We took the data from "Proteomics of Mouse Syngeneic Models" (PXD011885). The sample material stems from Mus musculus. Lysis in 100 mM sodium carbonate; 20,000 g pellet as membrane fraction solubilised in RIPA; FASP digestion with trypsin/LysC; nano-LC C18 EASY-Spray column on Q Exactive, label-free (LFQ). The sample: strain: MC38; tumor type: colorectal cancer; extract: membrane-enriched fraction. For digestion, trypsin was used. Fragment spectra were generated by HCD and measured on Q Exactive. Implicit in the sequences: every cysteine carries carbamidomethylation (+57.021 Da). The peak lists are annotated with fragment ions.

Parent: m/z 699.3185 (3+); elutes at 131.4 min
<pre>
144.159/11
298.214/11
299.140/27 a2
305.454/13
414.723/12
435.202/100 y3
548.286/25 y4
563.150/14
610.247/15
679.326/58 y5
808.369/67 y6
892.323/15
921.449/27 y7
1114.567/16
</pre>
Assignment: YYGGTEFIDELEMLCQK (prob. 0.90)
Mods: only the fixed ones
Chemical formula: C93H138N20O31S2
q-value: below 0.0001
Measured neutral mass: 2094.934 Da
Order not shown by the fragments: Y1-E10, C15-K17